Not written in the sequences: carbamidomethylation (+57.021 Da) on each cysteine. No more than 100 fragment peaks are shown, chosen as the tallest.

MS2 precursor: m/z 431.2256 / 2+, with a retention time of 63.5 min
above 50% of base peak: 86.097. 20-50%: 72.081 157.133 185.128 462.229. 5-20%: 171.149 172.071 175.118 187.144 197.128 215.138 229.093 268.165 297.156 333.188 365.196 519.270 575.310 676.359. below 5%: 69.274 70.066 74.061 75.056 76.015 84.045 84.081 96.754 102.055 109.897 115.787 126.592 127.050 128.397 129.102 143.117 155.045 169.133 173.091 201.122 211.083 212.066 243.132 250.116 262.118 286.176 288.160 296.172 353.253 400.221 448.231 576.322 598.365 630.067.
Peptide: AQSLEASR - 0.60 / GNGIACIR selected as M+1 - 0.10
Neutral mass: 860.437 Da
Labelled peaks (first sequence): 86.097 is imm L/I; 462.229 is y4; 333.188 is y3; 175.118 is y1; 575.310 is y5; 84.045 is imm E-H2O; 400.221 is b4; 288.160 is y5^2; 102.055 is imm E

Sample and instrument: Species: Trichoplax sp. H2. Experimental condition: material: whole animals. The protein sample was treated with trypsin for digestion. Which instrument and fragmentation? Q Exactive and HCD.